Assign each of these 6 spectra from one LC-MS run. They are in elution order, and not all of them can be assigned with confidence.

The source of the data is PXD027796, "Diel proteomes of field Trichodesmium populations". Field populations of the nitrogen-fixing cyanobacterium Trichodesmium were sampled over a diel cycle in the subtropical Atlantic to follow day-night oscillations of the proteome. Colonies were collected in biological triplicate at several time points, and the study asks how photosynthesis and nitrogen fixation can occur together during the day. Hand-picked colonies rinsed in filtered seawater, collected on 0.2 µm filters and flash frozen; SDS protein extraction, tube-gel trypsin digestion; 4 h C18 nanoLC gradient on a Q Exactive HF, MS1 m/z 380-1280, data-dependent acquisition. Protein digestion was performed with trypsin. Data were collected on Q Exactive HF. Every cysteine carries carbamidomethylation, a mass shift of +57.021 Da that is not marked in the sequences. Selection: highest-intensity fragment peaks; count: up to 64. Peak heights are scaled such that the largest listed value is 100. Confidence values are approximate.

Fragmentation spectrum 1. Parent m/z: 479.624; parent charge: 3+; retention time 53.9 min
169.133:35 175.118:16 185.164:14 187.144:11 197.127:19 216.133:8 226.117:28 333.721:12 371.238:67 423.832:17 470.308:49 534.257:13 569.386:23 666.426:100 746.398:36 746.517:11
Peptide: ASKELNKPVVPVR (prob. 0.90)
Molecular formula: C64H113N19O18; Calculated monoisotopic mass: 1435.8511 Da; Precursor neutral mass: 1435.850 Da; Order not shown by the fragments: A1-K7, P11-V12
Peaks accounted for: 666.426 y6 | 371.238 y3 | 470.308 y4 | 169.133 int(PV-CO) | 569.386 y5 | 197.127 int(PV) | 175.118 y1 | 333.721 y6^2 | 216.133 int(SK)

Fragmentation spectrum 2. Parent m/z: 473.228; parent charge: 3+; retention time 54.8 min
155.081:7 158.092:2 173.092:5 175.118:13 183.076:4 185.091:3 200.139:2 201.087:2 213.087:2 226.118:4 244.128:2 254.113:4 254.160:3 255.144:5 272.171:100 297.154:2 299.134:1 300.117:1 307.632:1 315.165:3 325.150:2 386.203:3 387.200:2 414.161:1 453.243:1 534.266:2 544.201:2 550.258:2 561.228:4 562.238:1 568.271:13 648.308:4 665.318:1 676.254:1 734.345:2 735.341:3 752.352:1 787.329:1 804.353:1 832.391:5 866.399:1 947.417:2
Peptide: EAAAKDPSNFDPR (prob. 0.99)
Molecular formula: C60H92N18O22; Calculated monoisotopic mass: 1416.6634 Da; Precursor neutral mass: 1416.662 Da; Order not shown by the fragments: E1-A2, A3-K5
Peaks accounted for: 272.171 y2 | 568.271 b6-H2O | 175.118 y1 | 173.092 a2 | 255.144 y2-NH3 | 832.391 y7 | 183.076 b2-H2O | 254.113 b3-H2O | 648.308 y5 | 561.228 int(PSNFD) | 386.203 int(AAKD) | 254.160 y2-H2O | 735.341 y6 | 185.091 int(PS) | 315.165 int(AKD) | 200.139 int(AK) | 201.087 b2 | 534.266 y4 | 325.150 b4-H2O | 387.200 y3 | 244.128 a3 | 213.087 int(DP) | 947.417 y8 | 158.092 y1-NH3 | 453.243 b5-H2O | 866.399 b9-H2O | 752.352 b8-H2O | 300.117 int(DPS) | 299.134 int(PSN) | 665.318 b7-H2O | 414.161 int(DPSN)

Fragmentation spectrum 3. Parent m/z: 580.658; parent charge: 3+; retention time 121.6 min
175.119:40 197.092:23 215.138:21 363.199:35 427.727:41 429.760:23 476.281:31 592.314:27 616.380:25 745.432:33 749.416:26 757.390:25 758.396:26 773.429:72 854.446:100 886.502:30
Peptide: IEGLRGFIPGSHISTR (prob. 0.90)
Molecular formula: C77H126N24O22; Calculated monoisotopic mass: 1738.9479 Da; Precursor neutral mass: 1738.952 Da; Order not shown by the fragments: I1-E2, G3-F7, G10-H12, S14-T15
Peaks accounted for: 854.446 y8 | 773.429 b7 | 427.727 y8^2 | 175.119 y1 | 363.199 y3 | 745.432 a7 | 476.281 y4 | 749.416 y14^2 | 757.390 y7 | 215.138 a2

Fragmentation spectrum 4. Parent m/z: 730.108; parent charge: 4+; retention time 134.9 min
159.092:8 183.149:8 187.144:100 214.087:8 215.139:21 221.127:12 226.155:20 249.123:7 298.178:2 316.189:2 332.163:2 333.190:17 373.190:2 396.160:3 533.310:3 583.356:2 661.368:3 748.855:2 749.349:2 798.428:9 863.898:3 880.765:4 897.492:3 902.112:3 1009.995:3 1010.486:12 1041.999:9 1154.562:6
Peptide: TITFM[+15.9949]PKPIFNDNGSGM[+15.9949]HVHQSIWK (prob. 0.90)
Molecular formula: C131H197N35O37S2; Calculated monoisotopic mass: 2916.4051 Da; Precursor neutral mass: 2916.403 Da; Order not shown by the fragments: T1-I2, F4-M5, P6-K7, P8-D12, N13-H18, S22-I23, W24-K25
Peaks accounted for: 187.144 a2 | 215.139 b2 | 226.155 int(PK) | 333.190 y2 | 221.127 int(TF-CO) | 798.428 y6 | 1041.999 y18^2 | 159.092 imm. W | 249.123 int(TF) | 1154.562 y20^2 | 1009.995 y18-CH4SO^2 | 533.310 y4 | 396.160 int(TFM[+15.9949]) | 897.492 y7 | 661.368 y5 | 748.855 y13^2 | 373.190 int(M[+15.9949]PK) | 298.178 b3-H2O | 316.189 b3

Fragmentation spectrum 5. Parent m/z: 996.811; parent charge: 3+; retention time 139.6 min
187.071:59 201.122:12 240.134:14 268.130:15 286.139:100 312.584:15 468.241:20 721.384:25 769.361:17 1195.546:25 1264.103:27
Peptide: EGVISLEEGKSM[+15.9949]QTELEITEGM[+15.9949]RFDK (prob. 0.60)
Precursor neutral mass: 2987.411 Da
Peaks accounted for: 286.139 b3 | 187.071 b2 | 1195.546 y20^2 | 468.241 b5-H2O | 769.361 y6 | 268.130 b3-H2O | 201.122 int(IS)

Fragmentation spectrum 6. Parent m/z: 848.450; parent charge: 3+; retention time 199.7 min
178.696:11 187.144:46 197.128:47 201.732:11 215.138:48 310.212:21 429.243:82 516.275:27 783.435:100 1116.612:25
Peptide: LTLTEVSNFVWHGYLPGISPGQK (prob. 0.60)
Precursor neutral mass: 2542.328 Da
Peaks accounted for: 783.435 y8 | 429.243 y4 | 215.138 b2 | 197.128 b2-H2O | 187.144 a2 | 516.275 y5 | 1116.612 y11 | 310.212 b3-H2O